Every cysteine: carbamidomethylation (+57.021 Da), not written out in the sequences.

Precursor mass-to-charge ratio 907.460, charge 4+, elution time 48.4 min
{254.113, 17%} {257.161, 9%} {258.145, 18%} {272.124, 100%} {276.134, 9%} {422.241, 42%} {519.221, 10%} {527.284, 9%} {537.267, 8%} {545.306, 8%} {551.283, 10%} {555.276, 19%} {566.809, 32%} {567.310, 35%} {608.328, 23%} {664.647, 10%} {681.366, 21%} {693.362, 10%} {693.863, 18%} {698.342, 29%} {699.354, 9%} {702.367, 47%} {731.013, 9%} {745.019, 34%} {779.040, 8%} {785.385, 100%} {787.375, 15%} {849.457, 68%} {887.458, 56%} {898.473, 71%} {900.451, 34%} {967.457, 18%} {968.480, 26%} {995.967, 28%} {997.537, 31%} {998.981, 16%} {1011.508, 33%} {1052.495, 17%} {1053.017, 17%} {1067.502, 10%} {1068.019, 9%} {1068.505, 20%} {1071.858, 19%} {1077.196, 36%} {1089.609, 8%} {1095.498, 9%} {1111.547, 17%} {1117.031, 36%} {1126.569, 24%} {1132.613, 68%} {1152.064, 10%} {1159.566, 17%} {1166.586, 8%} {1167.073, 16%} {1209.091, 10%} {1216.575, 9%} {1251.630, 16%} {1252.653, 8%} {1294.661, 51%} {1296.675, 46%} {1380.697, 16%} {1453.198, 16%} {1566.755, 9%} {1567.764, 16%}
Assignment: VVPTPNNGSTELVALHRNEGEDGLEVLSFEFQK with an M+1 precursor - high, 85%
Mods: none; Elemental formula: C159H249N43O54; Share of listed intensity explained: 32%; Cleavages seen: 15 of 32; Protein match: Endoplasmic reticulum transmembrane helix translocase (ATP13A1, Q9HD20); Species: Homo sapiens; Measured neutral mass: 3625.811 Da (M+1 peak); Stretches of unproven order: V1-T4, N6-S9, T10-L12, A14-L15, R17-D22, G23-L24, F31-K33
Peak annotations: y(2)-18 at 257.161, y(2)-17 at 258.145, y(3) at 422.241, y(4) at 551.283, y(9)-17^2 at 555.276, y(5) at 698.342, y(6) at 785.385, y(7) at 898.473, y(8) at 997.537, y(17)^2 at 998.981, y(18)^2 at 1067.502, y(29)^3 at 1077.196, y(9) at 1126.569, y(20)^2 at 1159.566, y(21)^2 at 1209.091, y(11) at 1296.675, y(24)^2 at 1380.697, y(28)^2 at 1566.755

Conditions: The sample comes from Homo sapiens. Sample conditions: material: lung tissue; clinical group: lung squamous cell carcinoma tumor; method: label-free LC-MS/MS, Q Exactive, basic reversed-phase fractionation; fraction: bRPLC fraction 02. Peptides were generated by digestion with trypsin. The fragmentation method was HCD.